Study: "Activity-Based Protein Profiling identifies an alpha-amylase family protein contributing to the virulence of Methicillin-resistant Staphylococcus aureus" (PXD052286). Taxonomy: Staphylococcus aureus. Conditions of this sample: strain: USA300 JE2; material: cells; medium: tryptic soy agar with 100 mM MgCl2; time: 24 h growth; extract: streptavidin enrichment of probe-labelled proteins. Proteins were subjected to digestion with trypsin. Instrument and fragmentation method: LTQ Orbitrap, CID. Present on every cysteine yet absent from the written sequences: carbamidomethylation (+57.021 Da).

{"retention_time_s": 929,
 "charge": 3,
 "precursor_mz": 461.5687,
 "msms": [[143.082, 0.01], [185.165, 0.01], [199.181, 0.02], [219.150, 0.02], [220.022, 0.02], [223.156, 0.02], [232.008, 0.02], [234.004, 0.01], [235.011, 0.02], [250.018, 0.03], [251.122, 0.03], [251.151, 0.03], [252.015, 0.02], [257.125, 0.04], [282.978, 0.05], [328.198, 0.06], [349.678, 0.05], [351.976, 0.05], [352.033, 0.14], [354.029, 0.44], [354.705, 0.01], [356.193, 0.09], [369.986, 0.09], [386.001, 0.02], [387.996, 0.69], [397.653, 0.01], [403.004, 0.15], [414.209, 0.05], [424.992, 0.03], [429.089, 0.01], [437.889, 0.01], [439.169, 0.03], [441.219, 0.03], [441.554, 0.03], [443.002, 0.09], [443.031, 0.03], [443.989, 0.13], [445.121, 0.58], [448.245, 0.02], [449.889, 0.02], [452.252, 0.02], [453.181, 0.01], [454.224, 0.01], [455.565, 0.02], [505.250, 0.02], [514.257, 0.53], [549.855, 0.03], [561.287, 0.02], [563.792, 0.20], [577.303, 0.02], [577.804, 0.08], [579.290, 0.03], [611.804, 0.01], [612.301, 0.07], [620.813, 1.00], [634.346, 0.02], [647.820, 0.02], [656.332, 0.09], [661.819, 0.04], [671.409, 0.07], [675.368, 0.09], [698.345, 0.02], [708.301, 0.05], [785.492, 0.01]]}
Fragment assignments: 561.287 is y5, 698.345 is y6, 349.678 is y6++, 514.257 is y9++, 563.792 is y10++, 620.813 is y11++, 414.209 is y11+++, 656.332 is y12++, 437.889 is y12+++, 143.082 is b2, 257.125 is b3, 356.193 is b4, 505.250 is y9-H2O++, 611.804 is y11-H2O++, 612.301 is y11-NH3++, 647.820 is y12-NH3++, 452.252 is b5-NH3, 328.198 is a4, 455.565 is prec-H2O+++
Suggested sequence: AANVLSEHAEVDK
Estimated confidence: 99%
Molecular formula: C58H95N17O22 | Cleavages seen: 6 of 12 | Precursor neutral mass: 1381.684 Da | Order not fixed by the main ion series: L5-E7, A9-K13